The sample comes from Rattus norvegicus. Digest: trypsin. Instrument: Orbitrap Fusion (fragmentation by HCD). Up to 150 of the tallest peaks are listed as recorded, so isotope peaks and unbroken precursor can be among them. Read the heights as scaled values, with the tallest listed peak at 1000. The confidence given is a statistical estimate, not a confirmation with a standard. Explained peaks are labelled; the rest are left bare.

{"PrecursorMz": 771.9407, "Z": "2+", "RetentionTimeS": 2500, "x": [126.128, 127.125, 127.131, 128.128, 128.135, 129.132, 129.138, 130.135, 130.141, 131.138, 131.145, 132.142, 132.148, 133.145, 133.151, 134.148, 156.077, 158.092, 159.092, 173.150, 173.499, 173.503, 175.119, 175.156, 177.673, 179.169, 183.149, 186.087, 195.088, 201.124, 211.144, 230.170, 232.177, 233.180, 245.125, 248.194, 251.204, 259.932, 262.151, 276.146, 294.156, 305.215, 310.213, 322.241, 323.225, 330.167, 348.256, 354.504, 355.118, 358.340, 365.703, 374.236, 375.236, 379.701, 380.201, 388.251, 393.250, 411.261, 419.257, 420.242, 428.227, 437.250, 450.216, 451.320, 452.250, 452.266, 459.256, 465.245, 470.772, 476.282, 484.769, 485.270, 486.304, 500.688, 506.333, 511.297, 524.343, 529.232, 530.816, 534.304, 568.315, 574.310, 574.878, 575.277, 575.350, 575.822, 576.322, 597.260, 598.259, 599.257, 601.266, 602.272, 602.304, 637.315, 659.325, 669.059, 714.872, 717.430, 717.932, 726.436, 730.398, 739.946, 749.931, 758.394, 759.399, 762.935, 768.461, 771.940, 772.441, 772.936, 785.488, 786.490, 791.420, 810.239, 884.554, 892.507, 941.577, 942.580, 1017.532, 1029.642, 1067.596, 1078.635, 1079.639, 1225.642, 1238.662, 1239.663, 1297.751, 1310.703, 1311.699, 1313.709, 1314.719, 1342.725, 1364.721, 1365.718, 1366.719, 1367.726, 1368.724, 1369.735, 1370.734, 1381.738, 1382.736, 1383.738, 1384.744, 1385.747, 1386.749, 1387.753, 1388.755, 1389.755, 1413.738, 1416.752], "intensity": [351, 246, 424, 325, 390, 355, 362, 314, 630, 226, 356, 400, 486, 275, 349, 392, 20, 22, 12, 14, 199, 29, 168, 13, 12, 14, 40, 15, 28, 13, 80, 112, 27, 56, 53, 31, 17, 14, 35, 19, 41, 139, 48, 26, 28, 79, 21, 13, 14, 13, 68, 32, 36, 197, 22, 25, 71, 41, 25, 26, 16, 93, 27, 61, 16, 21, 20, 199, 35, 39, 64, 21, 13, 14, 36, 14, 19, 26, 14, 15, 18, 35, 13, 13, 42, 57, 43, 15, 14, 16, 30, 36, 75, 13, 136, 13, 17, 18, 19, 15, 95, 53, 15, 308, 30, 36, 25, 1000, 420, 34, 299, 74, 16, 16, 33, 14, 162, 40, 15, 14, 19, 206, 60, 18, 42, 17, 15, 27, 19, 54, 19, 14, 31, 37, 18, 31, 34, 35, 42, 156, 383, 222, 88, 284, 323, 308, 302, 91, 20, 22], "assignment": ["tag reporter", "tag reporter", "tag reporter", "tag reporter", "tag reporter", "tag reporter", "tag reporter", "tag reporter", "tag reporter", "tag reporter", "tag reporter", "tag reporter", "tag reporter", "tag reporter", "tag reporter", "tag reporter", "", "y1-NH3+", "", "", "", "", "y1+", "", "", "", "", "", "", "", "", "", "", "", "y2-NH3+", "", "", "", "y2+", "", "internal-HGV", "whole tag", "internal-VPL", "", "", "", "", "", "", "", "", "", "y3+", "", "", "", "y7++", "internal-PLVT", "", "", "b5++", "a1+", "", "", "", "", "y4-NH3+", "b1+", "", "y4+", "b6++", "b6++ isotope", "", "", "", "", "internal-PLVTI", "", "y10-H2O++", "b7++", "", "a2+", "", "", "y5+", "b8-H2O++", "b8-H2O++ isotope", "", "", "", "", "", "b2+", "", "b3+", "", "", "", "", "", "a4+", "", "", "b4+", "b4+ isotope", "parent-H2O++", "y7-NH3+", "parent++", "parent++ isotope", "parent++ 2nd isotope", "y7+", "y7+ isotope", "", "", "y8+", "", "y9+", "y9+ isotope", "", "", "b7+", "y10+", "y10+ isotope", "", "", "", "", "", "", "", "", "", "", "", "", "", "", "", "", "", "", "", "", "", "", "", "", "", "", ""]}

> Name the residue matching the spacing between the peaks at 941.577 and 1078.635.
The residue matching the gap of 137.058 is histidine (H), residue mass 137.059.

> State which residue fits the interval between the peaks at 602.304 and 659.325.
A difference of 57.021 is observed; it matches glycine (G), residue mass 57.021.

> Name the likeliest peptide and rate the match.
1. (+304.21)-C(+57.02)HGVPLVTISR - 99%